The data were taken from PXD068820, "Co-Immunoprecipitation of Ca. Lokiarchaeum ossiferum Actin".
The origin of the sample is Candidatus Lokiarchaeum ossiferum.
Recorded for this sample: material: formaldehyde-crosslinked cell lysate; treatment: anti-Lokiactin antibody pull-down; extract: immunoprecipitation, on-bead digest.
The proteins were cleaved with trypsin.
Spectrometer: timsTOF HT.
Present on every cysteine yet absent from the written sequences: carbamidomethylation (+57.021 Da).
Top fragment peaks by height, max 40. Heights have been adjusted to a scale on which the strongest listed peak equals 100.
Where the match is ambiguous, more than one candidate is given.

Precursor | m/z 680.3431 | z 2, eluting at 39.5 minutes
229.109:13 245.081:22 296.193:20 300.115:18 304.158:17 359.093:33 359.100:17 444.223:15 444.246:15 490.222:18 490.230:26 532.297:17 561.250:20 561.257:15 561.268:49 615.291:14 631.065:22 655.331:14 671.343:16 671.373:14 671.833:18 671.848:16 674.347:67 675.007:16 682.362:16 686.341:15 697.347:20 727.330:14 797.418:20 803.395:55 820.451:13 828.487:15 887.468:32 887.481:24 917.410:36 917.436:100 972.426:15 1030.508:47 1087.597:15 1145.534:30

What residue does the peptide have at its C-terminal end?
That is arginine (R).

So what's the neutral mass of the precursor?
The neutral mass is 1358.672 Da, from (m/z − 1.00728) × 2.

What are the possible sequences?
LTDLNELADAER
Confidence: very strong

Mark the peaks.
m/z 304.158: y(2)
m/z 490.222: y(4)
m/z 561.268: y(5)
m/z 674.347: y(6)
m/z 803.395: y(7)
m/z 917.436: y(8)
m/z 1030.508: y(9)
m/z 1145.534: y(10)
m/z 686.341: b(6)
m/z 615.291: y(11)-NH3^2
m/z 671.343: p-H2O^2
m/z 671.833: p-NH3^2
m/z 671.848: p-H2O^2 M+1

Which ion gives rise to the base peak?
The m/z 917.436 peak is y(8), meaning the last 8 residues (NELADAER), charge 1+.

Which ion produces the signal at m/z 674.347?
The m/z 674.347 peak is y(6), meaning the last 6 residues (LADAER), charge 1+.